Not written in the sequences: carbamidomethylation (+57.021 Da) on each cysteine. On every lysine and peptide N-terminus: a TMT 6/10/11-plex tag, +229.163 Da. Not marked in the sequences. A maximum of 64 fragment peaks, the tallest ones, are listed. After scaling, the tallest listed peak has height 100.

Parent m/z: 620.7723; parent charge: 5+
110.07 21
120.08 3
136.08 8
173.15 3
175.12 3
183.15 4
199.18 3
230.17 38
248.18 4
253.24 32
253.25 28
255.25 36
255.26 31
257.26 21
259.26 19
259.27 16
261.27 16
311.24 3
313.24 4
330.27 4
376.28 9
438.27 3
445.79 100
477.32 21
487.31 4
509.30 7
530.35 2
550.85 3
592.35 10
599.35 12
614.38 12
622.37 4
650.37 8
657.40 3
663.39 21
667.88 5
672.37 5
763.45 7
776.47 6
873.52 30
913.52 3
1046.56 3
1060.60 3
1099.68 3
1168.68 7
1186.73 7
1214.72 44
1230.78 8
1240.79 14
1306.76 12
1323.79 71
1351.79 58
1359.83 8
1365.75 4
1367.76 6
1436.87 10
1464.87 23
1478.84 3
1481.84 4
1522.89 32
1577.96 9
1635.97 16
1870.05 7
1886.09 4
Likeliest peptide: RIDKENHLIYEKPIADTK - 99%
Calculated monoisotopic mass: 3098.8263 Da | Matched intensity: 54% | Bond coverage: 14 of 17 | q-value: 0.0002 | Taxon: Mytilus galloprovincialis | Precursor neutral mass: 3098.825 Da
Ions assigned: a7 at 1323.79; b7 at 1351.79; b6 at 1214.72; cleaved tag at 230.17; y9 at 1522.89; y6 at 873.52; b8 at 1464.87; y4 at 663.39; y2 at 477.32; Imm-H at 110.07; y10 at 1635.97; b6-NH3++ at 599.35; b3 at 614.38; y3 at 592.35; a8 at 1436.87; b9 at 1577.96; y1 at 376.28; y7 at 1230.78; Imm-Y at 136.08; internal YEK at 650.37; y8 at 1359.83; b11 at 1870.05; internal IYEK at 763.45; a6 at 1186.73; y5 at 776.47; b7-NH3++ at 667.88; b5++ at 550.85

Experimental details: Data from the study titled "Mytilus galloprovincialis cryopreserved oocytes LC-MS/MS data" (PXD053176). This sample is of Mytilus galloprovincialis origin. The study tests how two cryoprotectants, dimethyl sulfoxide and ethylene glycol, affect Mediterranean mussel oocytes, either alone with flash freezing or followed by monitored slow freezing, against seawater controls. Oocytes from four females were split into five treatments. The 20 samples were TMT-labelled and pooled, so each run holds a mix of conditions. Digestion protease: trypsin. Instrument = LTQ Orbitrap Elite.